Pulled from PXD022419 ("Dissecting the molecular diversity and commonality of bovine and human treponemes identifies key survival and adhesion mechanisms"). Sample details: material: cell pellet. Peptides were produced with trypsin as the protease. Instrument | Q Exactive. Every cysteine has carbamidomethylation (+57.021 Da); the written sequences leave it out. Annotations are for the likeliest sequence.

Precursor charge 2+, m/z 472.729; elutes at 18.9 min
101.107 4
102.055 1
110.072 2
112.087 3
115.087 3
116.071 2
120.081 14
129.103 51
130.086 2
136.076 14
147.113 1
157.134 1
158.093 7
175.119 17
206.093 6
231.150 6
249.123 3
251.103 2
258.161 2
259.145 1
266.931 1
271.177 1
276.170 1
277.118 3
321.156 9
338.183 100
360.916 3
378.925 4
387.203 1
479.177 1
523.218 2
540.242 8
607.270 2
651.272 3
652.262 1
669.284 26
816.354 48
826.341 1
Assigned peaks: 101.107 is a1, 102.055 is immonium E, 112.087 is immonium R-NH3, 120.081 is immonium F, 136.076 is immonium Y, 158.093 is y1-NH3, 175.119 is y1, 249.123 is int FE-CO, 258.161 is b2-H2O, 259.145 is b2-NH3, 276.170 is b2, 277.118 is int FE, 321.156 is y2-NH3, 338.183 is y2, 387.203 is b3-H2O, 479.177 is int FESD, 523.218 is y4-NH3, 540.242 is y4, 607.270 is b5, 651.272 is y5-H2O, 652.262 is y5-NH3, 669.284 is y5, 816.354 is y6
ID: KFESDYR
Estimated probability: 99%
Runners-up: none found
Modifications: none; Chemical formula: C42H61N11O14; Explained intensity: 76%; Cleavages seen: 5 of 6; Protein: Aminopeptidase (HMPREF9195_01601, A0AA87NSB9); Measured neutral mass: 943.443 Da